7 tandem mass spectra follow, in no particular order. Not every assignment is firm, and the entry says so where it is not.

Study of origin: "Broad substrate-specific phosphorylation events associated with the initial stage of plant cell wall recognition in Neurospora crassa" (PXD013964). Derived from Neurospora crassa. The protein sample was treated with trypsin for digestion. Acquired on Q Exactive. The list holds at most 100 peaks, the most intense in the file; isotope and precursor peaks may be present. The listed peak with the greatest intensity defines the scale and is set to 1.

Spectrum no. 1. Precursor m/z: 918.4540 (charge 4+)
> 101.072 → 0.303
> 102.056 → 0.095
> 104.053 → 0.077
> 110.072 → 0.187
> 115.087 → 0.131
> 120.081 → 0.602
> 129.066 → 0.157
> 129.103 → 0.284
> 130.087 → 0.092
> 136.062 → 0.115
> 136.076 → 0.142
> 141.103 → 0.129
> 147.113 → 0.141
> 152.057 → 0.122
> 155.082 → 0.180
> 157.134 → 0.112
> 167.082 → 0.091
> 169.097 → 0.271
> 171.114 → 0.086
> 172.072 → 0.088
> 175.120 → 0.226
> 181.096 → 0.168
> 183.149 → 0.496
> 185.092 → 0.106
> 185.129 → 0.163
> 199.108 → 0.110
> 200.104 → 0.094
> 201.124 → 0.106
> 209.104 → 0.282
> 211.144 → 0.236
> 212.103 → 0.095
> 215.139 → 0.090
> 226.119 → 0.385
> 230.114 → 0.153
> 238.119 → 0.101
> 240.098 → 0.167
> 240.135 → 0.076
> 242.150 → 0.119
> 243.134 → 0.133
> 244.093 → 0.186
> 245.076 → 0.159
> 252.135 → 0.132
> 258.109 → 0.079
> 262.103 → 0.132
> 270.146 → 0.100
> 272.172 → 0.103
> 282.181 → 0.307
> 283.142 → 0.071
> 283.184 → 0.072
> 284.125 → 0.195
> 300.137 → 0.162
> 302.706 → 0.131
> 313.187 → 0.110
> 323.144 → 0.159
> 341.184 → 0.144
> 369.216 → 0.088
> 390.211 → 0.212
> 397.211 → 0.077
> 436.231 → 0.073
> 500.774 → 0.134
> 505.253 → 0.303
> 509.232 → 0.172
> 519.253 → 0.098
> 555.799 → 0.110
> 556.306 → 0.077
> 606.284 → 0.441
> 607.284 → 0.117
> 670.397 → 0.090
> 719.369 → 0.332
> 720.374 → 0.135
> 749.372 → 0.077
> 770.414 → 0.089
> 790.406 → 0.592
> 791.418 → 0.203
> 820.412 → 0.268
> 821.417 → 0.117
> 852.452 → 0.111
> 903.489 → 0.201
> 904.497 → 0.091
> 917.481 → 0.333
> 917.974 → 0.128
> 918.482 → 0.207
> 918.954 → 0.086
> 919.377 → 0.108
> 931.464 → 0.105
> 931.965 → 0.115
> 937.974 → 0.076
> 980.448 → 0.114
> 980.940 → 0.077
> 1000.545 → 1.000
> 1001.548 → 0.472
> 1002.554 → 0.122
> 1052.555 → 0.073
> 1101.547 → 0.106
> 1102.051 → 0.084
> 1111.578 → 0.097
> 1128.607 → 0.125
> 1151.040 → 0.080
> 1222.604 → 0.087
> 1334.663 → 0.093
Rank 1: AHNLS(ph)PFAPQPSRVS(ph)PLPTAALEQPIALSETGGR via the M+1 peak
Conf.: highly likely
Alternative assignments: AHNLS(ph)PFAPQPS(ph)RVSPLPTAALEQPIALSETGGR via the M+1 peak [less likely]
Backbone bonds with an ion: 13 of 33; Organism: Neurospora crassa
Peak labels, assuming the first: 175.120 = y1, 390.211 = y4, 519.253 = y5, 606.284 = y6, 719.369 = y7, 790.406 = y8, 903.489 = y9, 1000.545 = y10, 500.774 = y10++, 1128.607 = y11, 209.104 = b2, 323.144 = b3, 436.231 = b4, 980.448 = b17++, 1111.578 = y11-NH3, 555.799 = y11-H2O++, 505.253 = b5-H3PO4, 749.372 = b7-H3PO4, 820.412 = b8-H3PO4, 931.464 = b17-H3PO4++, 1101.547 = b21-H3PO4++, 1222.604 = b23-H3PO4++, 141.103 = int AP-CO, 157.134 = int AL-CO, 167.082 = int PS-H2O, 169.097 = int AP, 171.114 = int PT-CO, 181.096 = int PT-H2O, 183.149 = int PL-CO, 185.092 = int PS, 185.129 = int AL, 199.108 = int PT, 201.124 = int LS, 211.144 = int PL, 215.139 = int LE-CO, 226.119 = int PQ, 230.114 = int EQ-CO, 240.098 = int EQ-H2O, 243.134 = int LE, 252.135 = int PTA-H2O, 258.109 = int EQ, 270.146 = int PTA, 282.181 = int PIA, 341.184 = int PTAA, 101.072 = imm. Q, 102.056 = imm. E, 110.072 = imm. H, 120.081 = imm. F, 283.184 = int PIA M+1, 556.306 = y11-H2O++ M+1, 607.284 = y6 M+1, 720.374 = y7 M+1, 821.417 = b8-H3PO4 M+1, 904.497 = y9 M+1, 931.965 = b17-H3PO4++ M+1, 1001.548 = y10 M+1, 1002.554 = y10 M+2, 1102.051 = b21-H3PO4++ M+1

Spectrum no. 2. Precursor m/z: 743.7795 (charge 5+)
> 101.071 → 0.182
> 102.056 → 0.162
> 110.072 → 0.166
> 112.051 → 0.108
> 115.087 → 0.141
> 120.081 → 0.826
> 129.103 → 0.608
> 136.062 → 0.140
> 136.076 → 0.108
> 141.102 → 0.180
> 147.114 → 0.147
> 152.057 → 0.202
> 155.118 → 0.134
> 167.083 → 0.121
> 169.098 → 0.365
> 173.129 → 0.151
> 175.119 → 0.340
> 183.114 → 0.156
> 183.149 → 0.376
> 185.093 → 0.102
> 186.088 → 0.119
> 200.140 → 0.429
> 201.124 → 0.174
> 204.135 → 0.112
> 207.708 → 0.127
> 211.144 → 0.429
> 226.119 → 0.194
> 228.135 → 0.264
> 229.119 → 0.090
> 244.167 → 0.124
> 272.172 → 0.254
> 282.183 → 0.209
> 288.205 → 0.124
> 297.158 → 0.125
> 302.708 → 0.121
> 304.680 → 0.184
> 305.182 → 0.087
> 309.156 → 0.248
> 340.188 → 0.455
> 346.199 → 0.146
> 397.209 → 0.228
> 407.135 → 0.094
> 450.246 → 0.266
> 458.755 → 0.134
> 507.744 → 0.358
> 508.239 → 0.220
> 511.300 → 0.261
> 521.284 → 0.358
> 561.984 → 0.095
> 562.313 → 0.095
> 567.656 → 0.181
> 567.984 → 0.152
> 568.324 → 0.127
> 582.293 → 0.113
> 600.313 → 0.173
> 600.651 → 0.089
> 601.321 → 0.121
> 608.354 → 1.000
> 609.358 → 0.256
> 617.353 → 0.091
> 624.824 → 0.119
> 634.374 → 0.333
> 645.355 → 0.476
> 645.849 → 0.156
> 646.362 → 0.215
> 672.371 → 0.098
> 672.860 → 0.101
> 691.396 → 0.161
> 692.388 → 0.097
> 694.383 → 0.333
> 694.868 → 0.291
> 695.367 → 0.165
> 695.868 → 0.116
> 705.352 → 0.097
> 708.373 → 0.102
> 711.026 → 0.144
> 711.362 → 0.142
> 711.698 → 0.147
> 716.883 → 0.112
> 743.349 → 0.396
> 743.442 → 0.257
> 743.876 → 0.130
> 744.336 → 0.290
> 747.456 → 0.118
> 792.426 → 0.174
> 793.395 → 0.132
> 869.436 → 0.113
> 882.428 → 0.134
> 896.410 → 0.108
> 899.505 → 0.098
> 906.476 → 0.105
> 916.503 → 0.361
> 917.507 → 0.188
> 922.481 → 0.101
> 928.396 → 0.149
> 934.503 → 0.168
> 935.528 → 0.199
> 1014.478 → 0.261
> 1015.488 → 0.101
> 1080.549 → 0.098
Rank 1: NLSLGQQHTTPALAPLEPALDGQFSLPQT(ph)PPAAPR via the M+1 peak
Conf.: highly likely
Alternative assignments: none
Backbone bonds with an ion: 9 of 34; Organism: Neurospora crassa
Peak labels: 175.119 = y1, 272.172 = y2, 511.300 = y5, 608.354 = y6, 304.680 = y6++, 1014.478 = y9, 507.744 = y9++, 228.135 = b2, 1080.549 = b10, 624.824 = b12++, 716.883 = b14++, 691.396 = y7-H3PO4, 346.199 = y7-H3PO4++, 916.503 = y9-H3PO4, 458.755 = y9-H3PO4++, 297.158 = b3-H2O, 708.373 = b14-NH3++, 200.140 = a2, 282.183 = int PAL, 340.188 = int PLE, 397.209 = int PALD, 407.135 = int PQT(ph), 582.293 = int PALDGQ, 101.071 = imm. Q, 102.056 = imm. E, 110.072 = imm. H, 120.081 = imm. F, 305.182 = y6++ M+1, 609.358 = y6 M+1, 917.507 = y9-H3PO4 M+1, 1015.488 = y9 M+1

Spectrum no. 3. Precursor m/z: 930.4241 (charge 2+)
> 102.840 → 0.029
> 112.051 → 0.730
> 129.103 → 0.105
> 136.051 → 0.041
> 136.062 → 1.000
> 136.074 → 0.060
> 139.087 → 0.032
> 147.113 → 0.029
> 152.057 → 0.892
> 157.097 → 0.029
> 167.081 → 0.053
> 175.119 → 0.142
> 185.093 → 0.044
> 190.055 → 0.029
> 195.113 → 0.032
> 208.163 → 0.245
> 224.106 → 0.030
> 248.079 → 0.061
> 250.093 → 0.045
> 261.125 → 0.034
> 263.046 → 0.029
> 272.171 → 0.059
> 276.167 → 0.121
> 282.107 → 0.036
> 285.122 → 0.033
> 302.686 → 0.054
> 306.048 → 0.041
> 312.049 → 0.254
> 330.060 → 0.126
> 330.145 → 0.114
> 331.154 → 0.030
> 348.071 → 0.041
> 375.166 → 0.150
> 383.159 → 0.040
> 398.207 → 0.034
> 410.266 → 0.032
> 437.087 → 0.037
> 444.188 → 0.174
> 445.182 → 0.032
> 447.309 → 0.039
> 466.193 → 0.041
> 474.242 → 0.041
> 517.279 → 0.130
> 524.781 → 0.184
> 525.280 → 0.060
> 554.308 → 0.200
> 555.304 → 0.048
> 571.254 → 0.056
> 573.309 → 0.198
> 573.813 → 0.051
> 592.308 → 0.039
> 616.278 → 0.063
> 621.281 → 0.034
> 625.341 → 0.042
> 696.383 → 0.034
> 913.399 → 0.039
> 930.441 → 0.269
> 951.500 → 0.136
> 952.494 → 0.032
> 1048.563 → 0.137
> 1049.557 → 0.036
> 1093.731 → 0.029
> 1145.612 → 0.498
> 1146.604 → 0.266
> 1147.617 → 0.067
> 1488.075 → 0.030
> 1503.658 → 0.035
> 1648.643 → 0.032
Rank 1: TAS(ph)PYNPPPSAAAPPANR via the M+1 peak
Conf.: more likely than not
Alternative assignments: T(ph)ASPYNPPPSAAAPPANR via the M+1 peak [less likely]
Organism: Neurospora crassa
Peak labels, assuming the first: 175.119 = y1, 554.308 = y5, 625.341 = y6, 696.383 = y7, 951.500 = y10, 1048.563 = y11, 524.781 = y11++, 1145.612 = y12, 573.309 = y12++, 616.278 = b6-H3PO4, 375.166 = int PYN, 398.207 = int PSAAA, 136.074 = imm. Y, 525.280 = y11++ M+1, 573.813 = y12++ M+1, 1049.557 = y11 M+1

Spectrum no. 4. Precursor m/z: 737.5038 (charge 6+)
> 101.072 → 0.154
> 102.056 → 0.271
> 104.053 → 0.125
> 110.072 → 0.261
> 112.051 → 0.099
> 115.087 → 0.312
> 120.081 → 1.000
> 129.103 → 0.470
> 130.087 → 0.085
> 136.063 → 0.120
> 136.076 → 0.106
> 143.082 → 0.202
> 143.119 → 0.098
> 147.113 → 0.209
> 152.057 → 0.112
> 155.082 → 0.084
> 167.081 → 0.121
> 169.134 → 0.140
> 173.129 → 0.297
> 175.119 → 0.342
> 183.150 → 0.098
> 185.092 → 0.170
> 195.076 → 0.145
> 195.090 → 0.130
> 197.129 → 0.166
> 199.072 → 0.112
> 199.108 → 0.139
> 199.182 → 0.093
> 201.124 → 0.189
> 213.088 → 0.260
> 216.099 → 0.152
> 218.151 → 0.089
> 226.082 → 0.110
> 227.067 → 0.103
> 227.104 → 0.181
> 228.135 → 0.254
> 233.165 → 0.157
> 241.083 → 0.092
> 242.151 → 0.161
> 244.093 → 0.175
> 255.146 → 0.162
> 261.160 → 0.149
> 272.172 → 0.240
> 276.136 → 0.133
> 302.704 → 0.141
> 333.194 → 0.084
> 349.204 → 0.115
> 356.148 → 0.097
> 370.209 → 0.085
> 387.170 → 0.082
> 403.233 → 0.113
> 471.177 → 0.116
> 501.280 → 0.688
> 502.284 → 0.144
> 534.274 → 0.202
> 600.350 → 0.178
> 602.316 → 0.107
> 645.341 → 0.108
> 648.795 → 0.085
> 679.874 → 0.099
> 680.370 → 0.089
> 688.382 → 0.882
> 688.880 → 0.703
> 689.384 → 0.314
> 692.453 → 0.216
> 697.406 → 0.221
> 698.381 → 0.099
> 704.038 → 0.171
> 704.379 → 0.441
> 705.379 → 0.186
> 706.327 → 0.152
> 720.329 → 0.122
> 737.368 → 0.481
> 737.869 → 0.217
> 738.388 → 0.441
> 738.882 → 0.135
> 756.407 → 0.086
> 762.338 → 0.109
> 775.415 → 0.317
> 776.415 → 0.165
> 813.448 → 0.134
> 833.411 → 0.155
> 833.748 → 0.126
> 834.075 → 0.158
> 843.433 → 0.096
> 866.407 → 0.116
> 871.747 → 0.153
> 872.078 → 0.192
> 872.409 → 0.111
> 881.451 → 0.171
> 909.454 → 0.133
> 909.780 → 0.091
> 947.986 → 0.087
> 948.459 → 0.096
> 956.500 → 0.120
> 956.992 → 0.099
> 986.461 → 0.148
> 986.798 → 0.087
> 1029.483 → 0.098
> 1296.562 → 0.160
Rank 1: AAVQFGAFSLNEEDDIDGDREEPETRPQPPQDS(ph)PVTQPR via the M+2 peak
Conf.: highly likely
Alternative assignments: none
Backbone bonds with an ion: 9 of 38; Organism: Neurospora crassa
Peak labels: 175.119 = y1, 272.172 = y2, 501.280 = y4, 600.350 = y5, 697.406 = y6, 349.204 = y6++, 143.082 = b2, 242.151 = b3, 370.209 = b4, 645.341 = b7, 255.146 = y2-NH3, 881.451 = y8-H3PO4, 602.316 = y11-H3PO4++, 706.327 = y12-H2O++, 843.433 = y15-H3PO4++, 956.500 = y17-H3PO4++, 115.087 = a2, 276.136 = int FGA, 356.148 = int EEP, 101.072 = imm. Q, 102.056 = imm. E, 120.081 = imm. F, 502.284 = y4 M+1

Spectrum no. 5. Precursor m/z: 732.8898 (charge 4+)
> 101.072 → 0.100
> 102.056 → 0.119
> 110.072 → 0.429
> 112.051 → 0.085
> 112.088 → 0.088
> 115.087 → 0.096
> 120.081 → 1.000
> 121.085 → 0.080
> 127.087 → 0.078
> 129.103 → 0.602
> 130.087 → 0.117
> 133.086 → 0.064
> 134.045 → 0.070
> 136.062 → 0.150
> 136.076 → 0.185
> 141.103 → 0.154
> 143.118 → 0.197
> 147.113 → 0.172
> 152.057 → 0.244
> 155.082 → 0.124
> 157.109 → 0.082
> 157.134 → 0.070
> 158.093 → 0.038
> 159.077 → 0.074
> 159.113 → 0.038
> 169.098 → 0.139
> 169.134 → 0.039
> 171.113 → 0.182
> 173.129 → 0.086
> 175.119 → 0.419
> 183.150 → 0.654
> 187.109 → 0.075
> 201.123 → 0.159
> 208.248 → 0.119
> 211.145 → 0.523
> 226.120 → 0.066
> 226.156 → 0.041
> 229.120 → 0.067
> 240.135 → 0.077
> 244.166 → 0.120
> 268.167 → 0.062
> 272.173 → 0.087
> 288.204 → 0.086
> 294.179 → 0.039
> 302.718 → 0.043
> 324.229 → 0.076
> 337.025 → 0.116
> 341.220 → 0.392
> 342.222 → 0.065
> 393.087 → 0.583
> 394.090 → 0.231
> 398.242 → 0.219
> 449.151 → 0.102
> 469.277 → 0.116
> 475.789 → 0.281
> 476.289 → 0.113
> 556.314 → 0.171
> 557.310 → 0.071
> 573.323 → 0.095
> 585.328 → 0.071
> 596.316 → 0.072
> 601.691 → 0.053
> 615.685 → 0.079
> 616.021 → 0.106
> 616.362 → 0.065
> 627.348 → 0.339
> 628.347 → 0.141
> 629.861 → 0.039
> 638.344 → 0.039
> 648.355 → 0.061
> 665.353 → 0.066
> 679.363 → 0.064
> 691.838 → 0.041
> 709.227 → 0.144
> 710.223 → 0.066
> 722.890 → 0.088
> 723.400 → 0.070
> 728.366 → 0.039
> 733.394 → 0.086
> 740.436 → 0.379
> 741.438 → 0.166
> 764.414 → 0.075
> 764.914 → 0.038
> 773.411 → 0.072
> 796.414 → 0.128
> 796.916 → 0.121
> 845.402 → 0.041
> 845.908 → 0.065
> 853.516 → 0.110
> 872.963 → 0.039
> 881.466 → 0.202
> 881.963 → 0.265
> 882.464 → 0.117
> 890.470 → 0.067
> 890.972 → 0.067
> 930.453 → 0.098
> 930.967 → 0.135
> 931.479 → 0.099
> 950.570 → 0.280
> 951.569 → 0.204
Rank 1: VAPLPRPHS(ph)AHLGETFSVPLIASAGPPK via the M+2 peak
Conf.: almost certain
Alternative assignments: none
Backbone bonds with an ion: 12 of 27; Organism: Neurospora crassa
Peak labels: 147.113 = y1, 244.166 = y2, 341.220 = y3, 398.242 = y4, 469.277 = y5, 556.314 = y6, 627.348 = y7, 740.436 = y8, 853.516 = y9, 950.570 = y10, 475.789 = y10++, 171.113 = b2, 268.167 = b3, 129.103 = y1-H2O, 130.087 = y1-NH3, 226.156 = y2-H2O, 573.323 = b11-H3PO4++, 629.861 = b12-H3PO4++, 722.890 = b14-H3PO4++, 773.411 = b15-H3PO4++, 890.470 = b17-H3PO4++, 930.453 = b17-H2O++, 143.118 = a2, 226.120 = int AGP, 324.229 = int PLI, 102.056 = imm. E, 110.072 = imm. H, 112.088 = imm. R-NH3, 120.081 = imm. F, 121.085 = imm. F M+1, 342.222 = y3 M+1, 476.289 = y10++ M+1, 628.347 = y7 M+1, 741.438 = y8 M+1, 890.972 = b17-H3PO4++ M+1, 951.569 = y10 M+1

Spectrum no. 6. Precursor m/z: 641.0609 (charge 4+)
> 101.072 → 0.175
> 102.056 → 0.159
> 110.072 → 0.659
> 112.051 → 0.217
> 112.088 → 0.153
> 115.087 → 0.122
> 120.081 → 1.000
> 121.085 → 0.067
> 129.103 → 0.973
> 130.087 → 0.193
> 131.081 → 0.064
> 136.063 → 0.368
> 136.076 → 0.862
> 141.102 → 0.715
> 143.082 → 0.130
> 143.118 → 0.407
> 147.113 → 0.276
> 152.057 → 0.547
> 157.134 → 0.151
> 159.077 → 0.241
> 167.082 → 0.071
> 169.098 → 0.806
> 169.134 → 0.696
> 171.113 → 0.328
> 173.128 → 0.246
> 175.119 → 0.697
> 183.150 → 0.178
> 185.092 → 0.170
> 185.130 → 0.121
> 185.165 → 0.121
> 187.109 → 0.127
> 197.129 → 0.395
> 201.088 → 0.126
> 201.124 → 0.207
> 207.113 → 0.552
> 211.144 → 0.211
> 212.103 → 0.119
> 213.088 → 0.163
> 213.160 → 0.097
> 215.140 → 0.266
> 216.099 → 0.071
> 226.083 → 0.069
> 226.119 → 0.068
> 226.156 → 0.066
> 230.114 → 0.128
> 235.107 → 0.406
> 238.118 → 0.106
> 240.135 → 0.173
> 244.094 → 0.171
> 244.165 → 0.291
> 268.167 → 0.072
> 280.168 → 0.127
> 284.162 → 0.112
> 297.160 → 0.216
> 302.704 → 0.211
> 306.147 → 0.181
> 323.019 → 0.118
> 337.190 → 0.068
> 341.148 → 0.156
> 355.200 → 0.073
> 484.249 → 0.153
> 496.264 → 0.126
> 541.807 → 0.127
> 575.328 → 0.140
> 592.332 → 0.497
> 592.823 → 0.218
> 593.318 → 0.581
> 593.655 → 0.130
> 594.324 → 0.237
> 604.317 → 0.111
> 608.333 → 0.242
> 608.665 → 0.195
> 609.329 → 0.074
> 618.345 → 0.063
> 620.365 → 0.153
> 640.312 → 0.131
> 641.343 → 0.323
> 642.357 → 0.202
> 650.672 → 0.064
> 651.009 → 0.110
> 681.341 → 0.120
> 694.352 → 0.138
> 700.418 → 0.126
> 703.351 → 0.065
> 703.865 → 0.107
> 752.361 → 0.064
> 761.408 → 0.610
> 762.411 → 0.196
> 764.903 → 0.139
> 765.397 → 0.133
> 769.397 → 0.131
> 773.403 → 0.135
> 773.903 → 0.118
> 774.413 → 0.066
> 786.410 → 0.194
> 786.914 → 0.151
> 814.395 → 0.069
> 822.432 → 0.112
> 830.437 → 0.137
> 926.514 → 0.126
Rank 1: APVSAS(ph)PLLPRSPAAHS(ph)PAPPHSR via the M+1 peak
Conf.: about even
Alternative assignments: APVSASPLLPRS(ph)PAAHS(ph)PAPPHSR via the M+1 peak [less likely]
Organism: Neurospora crassa
Peak labels, assuming the first: 175.119 = y1, 496.264 = y4, 593.318 = y5, 297.160 = y5++, 761.408 = y7, 169.098 = b2, 268.167 = b3, 355.200 = b4, 830.437 = y8-H3PO4, 484.249 = y9-H3PO4++, 337.190 = b4-H2O, 703.865 = b14-H2O++, 141.102 = a2, 240.135 = int PAA, 284.162 = int PVS, 110.072 = imm. H, 112.088 = imm. R-NH3, 594.324 = y5 M+1, 762.411 = y7 M+1

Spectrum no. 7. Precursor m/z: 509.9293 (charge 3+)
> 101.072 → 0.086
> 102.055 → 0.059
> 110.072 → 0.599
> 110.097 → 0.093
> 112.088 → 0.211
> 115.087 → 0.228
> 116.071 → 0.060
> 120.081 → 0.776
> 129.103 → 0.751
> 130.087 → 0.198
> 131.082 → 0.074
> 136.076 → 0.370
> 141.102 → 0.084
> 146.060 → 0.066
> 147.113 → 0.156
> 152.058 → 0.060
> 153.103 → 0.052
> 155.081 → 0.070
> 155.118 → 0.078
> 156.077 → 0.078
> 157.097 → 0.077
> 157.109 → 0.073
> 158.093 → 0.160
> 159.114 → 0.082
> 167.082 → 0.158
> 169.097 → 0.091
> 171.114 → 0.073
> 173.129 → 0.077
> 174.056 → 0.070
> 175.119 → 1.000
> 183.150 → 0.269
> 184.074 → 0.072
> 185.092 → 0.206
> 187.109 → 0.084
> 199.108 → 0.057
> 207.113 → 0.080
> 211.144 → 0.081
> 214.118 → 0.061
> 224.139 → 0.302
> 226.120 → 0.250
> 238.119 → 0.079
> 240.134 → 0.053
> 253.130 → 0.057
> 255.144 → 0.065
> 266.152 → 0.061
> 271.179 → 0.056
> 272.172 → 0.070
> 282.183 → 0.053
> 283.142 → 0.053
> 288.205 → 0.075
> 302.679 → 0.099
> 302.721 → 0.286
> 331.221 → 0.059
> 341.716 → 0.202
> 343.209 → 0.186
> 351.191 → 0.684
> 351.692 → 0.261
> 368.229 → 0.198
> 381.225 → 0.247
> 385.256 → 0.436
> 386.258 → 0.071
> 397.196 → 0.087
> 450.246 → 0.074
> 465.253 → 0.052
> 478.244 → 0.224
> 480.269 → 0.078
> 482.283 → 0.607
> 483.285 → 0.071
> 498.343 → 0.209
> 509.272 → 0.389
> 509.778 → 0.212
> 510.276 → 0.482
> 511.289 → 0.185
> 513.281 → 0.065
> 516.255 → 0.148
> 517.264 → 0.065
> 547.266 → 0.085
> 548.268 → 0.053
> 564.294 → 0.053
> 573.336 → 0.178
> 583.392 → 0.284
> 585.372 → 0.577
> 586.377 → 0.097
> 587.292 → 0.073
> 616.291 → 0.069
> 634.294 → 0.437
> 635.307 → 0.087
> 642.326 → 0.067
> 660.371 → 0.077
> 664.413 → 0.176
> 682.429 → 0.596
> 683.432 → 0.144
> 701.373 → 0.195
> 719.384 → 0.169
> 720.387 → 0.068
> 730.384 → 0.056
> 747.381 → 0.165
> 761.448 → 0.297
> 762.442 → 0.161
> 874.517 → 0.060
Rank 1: RFSSSS(ph)LPSLPLR via the M+1 peak
Conf.: more likely than not
Alternative assignments: RFSSS(ph)SLPSLPLR via the M+1 peak [less likely]
Organism: Neurospora crassa
Peak labels, assuming the first: 175.119 = y1, 288.205 = y2, 385.256 = y3, 498.343 = y4, 585.372 = y5, 682.429 = y6, 341.716 = y6++, 478.244 = b4, 283.142 = b5++, 157.109 = y1-H2O, 158.093 = y1-NH3, 271.179 = y2-NH3, 368.229 = y3-NH3, 664.413 = y6-H2O, 547.266 = b5-H2O, 634.294 = b6-H3PO4, 747.381 = b7-H3PO4, 450.246 = a4, 112.088 = imm. R-NH3, 120.081 = imm. F, 386.258 = y3 M+1, 548.268 = b5-H2O M+1, 586.377 = y5 M+1, 683.432 = y6 M+1